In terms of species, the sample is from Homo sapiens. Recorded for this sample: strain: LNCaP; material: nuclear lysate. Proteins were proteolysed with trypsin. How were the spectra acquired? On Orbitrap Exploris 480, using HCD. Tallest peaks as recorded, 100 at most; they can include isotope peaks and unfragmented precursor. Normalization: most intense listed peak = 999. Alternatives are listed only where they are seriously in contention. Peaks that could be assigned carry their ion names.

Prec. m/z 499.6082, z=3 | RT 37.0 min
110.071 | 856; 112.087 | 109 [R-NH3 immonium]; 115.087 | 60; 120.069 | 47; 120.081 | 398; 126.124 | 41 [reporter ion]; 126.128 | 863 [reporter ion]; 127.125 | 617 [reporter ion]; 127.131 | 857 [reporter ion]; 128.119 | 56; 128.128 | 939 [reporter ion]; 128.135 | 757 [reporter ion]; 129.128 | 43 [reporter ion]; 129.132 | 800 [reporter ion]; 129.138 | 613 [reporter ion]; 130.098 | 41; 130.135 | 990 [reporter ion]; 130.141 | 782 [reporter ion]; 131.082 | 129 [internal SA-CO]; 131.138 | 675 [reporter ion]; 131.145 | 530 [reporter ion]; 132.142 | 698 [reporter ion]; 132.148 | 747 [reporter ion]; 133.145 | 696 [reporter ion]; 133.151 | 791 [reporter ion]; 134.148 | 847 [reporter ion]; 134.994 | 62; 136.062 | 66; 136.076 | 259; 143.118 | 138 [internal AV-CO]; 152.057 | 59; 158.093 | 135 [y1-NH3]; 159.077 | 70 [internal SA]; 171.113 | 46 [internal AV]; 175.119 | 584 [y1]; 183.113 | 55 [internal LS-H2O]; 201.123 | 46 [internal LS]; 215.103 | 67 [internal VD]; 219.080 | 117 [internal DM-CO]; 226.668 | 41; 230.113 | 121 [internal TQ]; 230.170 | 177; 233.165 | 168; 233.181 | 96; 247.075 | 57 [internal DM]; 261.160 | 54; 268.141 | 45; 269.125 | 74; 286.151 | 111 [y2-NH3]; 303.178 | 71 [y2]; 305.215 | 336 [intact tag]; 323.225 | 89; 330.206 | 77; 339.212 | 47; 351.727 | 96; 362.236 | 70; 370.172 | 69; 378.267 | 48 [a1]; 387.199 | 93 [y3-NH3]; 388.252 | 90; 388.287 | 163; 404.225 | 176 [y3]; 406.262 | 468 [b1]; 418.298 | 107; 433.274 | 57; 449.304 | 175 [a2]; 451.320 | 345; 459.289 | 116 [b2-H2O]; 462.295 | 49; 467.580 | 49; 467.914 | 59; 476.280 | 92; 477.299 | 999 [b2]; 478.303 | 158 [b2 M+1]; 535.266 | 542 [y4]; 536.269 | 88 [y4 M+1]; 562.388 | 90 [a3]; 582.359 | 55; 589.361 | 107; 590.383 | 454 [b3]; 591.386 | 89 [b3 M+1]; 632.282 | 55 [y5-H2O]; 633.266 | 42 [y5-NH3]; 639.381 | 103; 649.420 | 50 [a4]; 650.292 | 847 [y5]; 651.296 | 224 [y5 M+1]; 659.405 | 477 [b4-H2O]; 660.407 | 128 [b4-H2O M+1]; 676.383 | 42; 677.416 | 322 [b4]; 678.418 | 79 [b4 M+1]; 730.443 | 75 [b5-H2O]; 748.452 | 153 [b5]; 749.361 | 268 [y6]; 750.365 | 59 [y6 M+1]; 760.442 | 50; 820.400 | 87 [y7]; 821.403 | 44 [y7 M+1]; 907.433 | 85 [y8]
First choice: (+304.21)-TALSAVDMTQR [99%]
Mass error: +2.6 ppm; Intensity explained: 83%; Protein: DNA-directed RNA polymerase I subunit RPA1 (POLR1A, O95602); Residues: 505-515; Organism: Homo sapiens